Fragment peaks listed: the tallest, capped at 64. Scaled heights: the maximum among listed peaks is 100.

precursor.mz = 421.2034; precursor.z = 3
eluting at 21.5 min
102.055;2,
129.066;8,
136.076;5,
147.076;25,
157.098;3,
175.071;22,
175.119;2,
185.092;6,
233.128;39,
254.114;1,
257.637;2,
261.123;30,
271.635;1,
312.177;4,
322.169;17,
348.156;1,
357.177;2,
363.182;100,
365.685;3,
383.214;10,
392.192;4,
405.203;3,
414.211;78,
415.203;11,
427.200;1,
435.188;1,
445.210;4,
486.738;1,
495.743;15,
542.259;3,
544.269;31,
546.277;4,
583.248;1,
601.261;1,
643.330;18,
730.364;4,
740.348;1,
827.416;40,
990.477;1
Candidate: SSPYPSPYAHR (prob. 0.99)
PTMs: none; Elemental formula: C57H80N16O17; Error: -0.3 ppm; Explained intensity: 97%; Backbone bonds with an ion: 10 of 10; Measured neutral mass: 1260.588 Da; Residues the ladder does not order: none
Fragment ions: {"imm(Y)": 136.076, "a2": 147.076, "int(SP-CO)": 157.098, "b2": 175.071, "y1": 175.119, "int(SP)": 185.092, "int(PY-CO)": 233.128, "b3-H2O": 254.114, "int(PY)": 261.123, "y2": 312.177, "y5 2+": 322.169, "int(SPY)": 348.156, "y9 3+": 363.182, "y6 2+": 365.685, "y3": 383.214, "y10 3+": 392.192, "y7-H2O 2+": 405.203, "y7 2+": 414.211, "prec-H2O 3+": 415.203, "b4": 435.188, "int(SPYP)": 445.210, "y8-H2O 2+": 486.738, "y8 2+": 495.743, "int(PYPSP)": 542.259, "y9 2+": 544.269, "y4": 546.277, "b6-H2O": 601.261, "y5": 643.330, "y6": 730.364, "y7": 827.416, "y8": 990.477}

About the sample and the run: Recorded for this sample: run type: standard. Frag. method: HCD. These are synthetic peptides, not a digest.